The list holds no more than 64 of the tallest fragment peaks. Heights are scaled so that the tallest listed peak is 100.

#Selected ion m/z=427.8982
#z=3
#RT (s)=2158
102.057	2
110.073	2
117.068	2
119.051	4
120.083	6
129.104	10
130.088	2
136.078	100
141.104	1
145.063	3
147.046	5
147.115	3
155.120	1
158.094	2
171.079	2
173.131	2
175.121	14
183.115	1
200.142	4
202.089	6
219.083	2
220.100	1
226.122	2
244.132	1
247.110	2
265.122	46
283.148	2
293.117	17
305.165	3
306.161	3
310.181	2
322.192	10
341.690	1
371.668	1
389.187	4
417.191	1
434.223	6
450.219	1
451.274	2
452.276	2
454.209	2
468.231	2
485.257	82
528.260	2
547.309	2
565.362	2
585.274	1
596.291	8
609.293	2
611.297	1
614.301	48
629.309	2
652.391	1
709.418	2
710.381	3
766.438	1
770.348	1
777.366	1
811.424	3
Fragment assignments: 136.078 = imm(Y), 158.094 = y_1-NH3+, 175.121 = y_1+, 200.142 = a_2+, 306.161 = y_2+, 434.223 = y_3+, 547.309 = y_4+, 710.381 = y_5+, 811.424 = y_6+
What it could be:
* NIDKTYIQMR, probability 98%
Mods: none
Chemical formula: C55H92N16O17S
Calculated mass: 1280.6547 Da
Mass error: +14.1 ppm
Bonds covered: 6 of 9
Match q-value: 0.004
Precursor neutral mass: 1280.673 Da
Residues the ladder does not order: N1-K4

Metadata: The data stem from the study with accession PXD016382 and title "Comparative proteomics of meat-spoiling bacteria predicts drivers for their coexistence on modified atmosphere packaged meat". Sample details: material: bacterial cells; medium: meat simulation medium; time: exponential growth phase. Digestion of the proteins employed trypsin. The measurements used Q Exactive HF-X as the mass spectrometer and HCD for fragmentation.